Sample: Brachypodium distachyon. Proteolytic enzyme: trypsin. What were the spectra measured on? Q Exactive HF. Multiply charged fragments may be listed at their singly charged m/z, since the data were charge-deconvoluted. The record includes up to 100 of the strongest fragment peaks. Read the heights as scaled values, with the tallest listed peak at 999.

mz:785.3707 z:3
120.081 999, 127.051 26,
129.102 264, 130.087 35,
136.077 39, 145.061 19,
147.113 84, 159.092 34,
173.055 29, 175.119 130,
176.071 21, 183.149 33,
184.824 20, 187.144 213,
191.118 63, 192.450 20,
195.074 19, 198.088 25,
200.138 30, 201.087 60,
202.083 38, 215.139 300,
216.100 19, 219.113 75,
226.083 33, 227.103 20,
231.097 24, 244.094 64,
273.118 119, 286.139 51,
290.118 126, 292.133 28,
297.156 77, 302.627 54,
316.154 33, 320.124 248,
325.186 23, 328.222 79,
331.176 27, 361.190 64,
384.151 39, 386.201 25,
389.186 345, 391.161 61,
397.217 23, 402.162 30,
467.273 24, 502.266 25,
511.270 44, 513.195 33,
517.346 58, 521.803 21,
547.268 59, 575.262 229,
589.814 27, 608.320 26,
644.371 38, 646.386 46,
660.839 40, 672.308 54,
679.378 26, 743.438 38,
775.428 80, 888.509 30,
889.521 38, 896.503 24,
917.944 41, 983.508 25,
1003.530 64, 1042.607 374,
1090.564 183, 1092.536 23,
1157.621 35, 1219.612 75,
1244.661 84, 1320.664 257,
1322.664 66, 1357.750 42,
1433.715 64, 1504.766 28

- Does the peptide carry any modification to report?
  No, none.

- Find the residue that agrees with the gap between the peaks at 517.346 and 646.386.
  They sit 129.040 apart, and that matches glutamate (E) (residue mass 129.043).

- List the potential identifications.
  GDFAEENSAITESDIEETLKR - confident, 99%

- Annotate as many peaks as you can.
  imm(F): 120.08
a2: 145.06
b2: 173.06
y1: 175.12
y3-NH3++: 200.14
internal-NSA: 273.12
a3: 292.13
b3: 320.12
internal-NSAI: 386.20
b4: 391.16
internal-ENSA: 402.16
y8++: 502.27
y4: 517.35
y5: 646.39
y11++: 660.84
y6: 775.43
y7: 888.51
y16++: 917.94
y8: 1003.53
y9: 1090.56
y10: 1219.61
y11: 1320.66
y13: 1504.77

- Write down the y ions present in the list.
  y1, y4, y5, y6, y7, y8, y9, y10, y11, y13 and y16.

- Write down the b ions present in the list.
  b2, b3 and b4.